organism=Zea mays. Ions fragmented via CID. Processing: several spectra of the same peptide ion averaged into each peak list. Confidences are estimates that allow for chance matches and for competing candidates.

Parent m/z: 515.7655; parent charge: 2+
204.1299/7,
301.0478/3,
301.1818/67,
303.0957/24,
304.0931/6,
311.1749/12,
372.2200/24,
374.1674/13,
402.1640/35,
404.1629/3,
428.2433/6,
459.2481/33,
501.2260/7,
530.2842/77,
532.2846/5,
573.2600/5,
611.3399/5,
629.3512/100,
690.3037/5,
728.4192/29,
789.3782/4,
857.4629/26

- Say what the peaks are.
  - 204.13: y2
- 301.18: y3
- 303.10: b2
- 372.22: y4
- 374.17: a3
- 402.16: b3
- 459.25: y5
- 501.23: b4
- 530.28: y6
- 611.34: y7-H2O
- 629.35: y7
- 728.42: y8
- 857.46: y9

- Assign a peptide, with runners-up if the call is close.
  1. [Acetyl]-MEVVASAPGK: 0.99

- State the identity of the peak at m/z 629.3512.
  Identity of m/z 629.3512: y7 - the last 7 residues (VASAPGK), charge 1+.

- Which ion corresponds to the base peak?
  m/z 629.3512 is y7: the last 7 residues (VASAPGK), charge 1+.

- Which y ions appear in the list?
  y2, y3, y4, y5, y6, y7, y8 and y9.

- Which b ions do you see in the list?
  b2, b3 and b4.